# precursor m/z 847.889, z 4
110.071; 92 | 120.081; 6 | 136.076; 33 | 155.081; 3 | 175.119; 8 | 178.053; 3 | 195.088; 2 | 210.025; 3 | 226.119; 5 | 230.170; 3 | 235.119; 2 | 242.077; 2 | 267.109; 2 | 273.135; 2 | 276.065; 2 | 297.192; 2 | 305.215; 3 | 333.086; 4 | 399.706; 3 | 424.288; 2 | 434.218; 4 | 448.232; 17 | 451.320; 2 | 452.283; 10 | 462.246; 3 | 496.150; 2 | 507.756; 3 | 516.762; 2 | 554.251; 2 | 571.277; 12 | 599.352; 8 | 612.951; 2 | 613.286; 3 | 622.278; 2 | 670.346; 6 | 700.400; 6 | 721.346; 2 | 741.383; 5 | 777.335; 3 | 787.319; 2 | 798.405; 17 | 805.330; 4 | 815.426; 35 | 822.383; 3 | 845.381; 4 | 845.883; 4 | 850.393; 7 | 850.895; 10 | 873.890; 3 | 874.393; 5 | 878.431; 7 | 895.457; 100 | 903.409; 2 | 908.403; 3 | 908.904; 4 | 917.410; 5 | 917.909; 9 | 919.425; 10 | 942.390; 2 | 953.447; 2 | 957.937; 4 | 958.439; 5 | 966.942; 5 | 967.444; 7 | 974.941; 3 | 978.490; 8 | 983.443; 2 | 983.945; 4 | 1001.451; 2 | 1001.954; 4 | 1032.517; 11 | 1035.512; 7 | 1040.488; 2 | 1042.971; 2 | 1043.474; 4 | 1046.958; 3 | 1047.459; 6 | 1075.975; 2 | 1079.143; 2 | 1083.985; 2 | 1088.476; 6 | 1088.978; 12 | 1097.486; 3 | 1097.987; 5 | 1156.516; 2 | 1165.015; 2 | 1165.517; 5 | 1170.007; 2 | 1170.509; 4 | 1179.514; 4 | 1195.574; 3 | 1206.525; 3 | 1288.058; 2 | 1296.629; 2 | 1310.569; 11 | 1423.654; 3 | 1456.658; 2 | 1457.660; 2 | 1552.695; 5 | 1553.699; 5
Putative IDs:
1) [TMTpro]-FFTDYGC[Carbamidomethyl]DIEHGSVC[Carbamidomethyl]TYHPGAVHC[Carbamidomethyl]VR (99%)
PTMs: a TMTpro tag on the N-terminus, carbamidomethylation on C7, carbamidomethylation on C15 and carbamidomethylation on C24; Protein: Sushi domain-containing protein 2 (Susd2, Q9DBX3); Organism: Mus musculus; Neutral mass: 3387.527 Da; Residues whose order the peaks leave open: C7-D8, C24-V25
Fragment matches: 895.457 y(8); 110.071 immonium H; 815.426 b(4); 136.076 immonium Y; 798.405 y(7); 448.232 y(8) 2+; 1088.978 y(19)-NH3 2+; 571.277 y(4); 1310.569 b(8); 1032.517 y(9); 452.283 b(1); 850.895 y(15) 2+ 13C; 917.909 b(13) 2+ 13C; 175.119 y(1); 599.352 b(2); 978.490 b(5); 967.444 b(14) 2+ 13C; 878.431 y(8)-NH3; 1035.512 b(6); 850.393 y(15) 2+; 1047.459 b(15) 2+ 13C; 120.081 immonium F; 1088.476 b(16)-H2O 2+; 670.346 y(5); 700.400 b(3); 741.383 y(6); 917.410 b(13) 2+; 958.439 b(14)-H2O 2+ 13C; 1553.699 b(10) 13C; 1097.987 b(16) 2+ 13C; 226.119 PGA internal; 1552.695 b(10); 874.393 b(12) 2+ 13C; 966.942 b(14) 2+; 845.883 b(11) 2+ 13C; 434.218 y(3); 1170.509 b(17)-H2O 2+ 13C; 983.945 y(17) 2+ 13C; 957.937 b(14)-H2O 2+; 845.381 b(11) 2+; 333.086 GC[Carbamidomethyl]D internal; 908.904 b(13)-H2O 2+ 13C; 873.890 b(12) 2+; 613.286 y(16) 3+ 13C; 1046.958 b(15) 2+; 1097.486 b(16) 2+; 1195.574 y(10); 908.403 b(13)-H2O 2+; 399.706 y(7) 2+; 155.081 PG internal; 462.246 PGAVH internal; 1423.654 b(9); 305.215 tag ion; 1457.660 y(12) 13C; 276.065 C[Carbamidomethyl]D internal; 1456.658 y(12); 516.762 y(9) 2+; 554.251 y(4)-NH3; 983.443 y(17) 2+; 235.119 HP internal; 622.278 PGAVHC[Carbamidomethyl] internal; 195.088 HG internal; 496.150 DYGC[Carbamidomethyl] internal; 267.109 EH internal; 612.951 y(16) 3+; 1296.629 y(11); 1170.007 b(17)-H2O 2+; 424.288 a(1)

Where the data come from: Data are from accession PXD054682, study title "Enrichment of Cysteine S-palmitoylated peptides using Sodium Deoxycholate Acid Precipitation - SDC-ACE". Organisms in this study: Acyrthosiphon pisum and Mus musculus. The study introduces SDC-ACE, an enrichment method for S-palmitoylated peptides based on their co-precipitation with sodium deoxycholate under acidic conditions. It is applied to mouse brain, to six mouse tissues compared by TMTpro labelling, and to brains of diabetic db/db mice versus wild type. Recorded for this sample: material: tissue membrane protein fraction (pooled TMT mix of six tissues); tmt channels: kidney, heart, brain, liver, brown adipose tissue, white adipose tissue (2 replicates each), tissue mixture; extract: SDC-ACE enriched de-palmitoylated peptides; method: TMTpro labelling, high pH RP fractionation, Orbitrap Exploris 480, HCD; fraction: high pH fraction 05. For digestion, trypsin was used. Fragmentation mode: HCD.